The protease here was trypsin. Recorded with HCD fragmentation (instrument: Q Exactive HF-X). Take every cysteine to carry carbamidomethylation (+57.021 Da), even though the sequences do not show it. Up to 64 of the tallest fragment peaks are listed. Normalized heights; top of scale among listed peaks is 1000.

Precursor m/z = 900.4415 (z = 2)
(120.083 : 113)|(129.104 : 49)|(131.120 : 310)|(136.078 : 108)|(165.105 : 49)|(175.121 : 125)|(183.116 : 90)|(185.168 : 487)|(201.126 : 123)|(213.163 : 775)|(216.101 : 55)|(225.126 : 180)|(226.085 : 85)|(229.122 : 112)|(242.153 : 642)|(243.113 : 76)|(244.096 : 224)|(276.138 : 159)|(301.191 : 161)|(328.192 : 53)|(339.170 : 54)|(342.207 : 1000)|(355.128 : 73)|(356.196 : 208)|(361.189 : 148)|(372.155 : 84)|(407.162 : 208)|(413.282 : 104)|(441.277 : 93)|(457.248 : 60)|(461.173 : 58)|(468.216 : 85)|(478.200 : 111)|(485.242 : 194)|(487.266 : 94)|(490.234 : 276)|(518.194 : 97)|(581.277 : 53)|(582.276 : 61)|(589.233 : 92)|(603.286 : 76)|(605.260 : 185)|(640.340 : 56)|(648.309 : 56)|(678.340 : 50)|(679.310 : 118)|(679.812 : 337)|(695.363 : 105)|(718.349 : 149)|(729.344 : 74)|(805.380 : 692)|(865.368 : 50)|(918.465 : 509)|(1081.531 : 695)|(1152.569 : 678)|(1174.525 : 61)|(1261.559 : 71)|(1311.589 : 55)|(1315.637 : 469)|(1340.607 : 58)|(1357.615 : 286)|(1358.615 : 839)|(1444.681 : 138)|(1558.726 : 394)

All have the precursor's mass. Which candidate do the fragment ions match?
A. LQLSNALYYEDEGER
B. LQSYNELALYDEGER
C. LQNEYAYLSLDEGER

Final answer: C, LQNEYAYLSLDEGER. Counting the matched b and y ions gives 6 for A, 6 for B and 16 for C.

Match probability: 0.99
Fragment ions:
136.078  imm. Y
175.121  y1+
183.116  internal LS-H2O
201.126  internal LS
216.101  internal NE-CO
225.126  b2-NH3+
226.085  internal NE-H2O
229.122  internal LD
242.153  b2+
243.113  internal QN
244.096  internal NE
339.170  b3-NH3+
356.196  b3+
361.189  y3+
372.155  internal QNE
407.162  internal NEY
457.248  a4+
468.216  b4-NH3+
478.200  internal NEYA
485.242  b4+
490.234  y4+
605.260  y5+
648.309  b5+
718.349  y6+
805.380  y7+
918.465  y8+
1081.531  y9+
1152.569  y10+
1315.637  y11+
1444.681  y12+
1558.726  y13+
Probably mixed in: LVEVPSGTDEMFASSTK (2+), giving b2+ 213.163, b3+ 342.207, b4+ 441.277, y6+ 640.340, y13+ 1357.615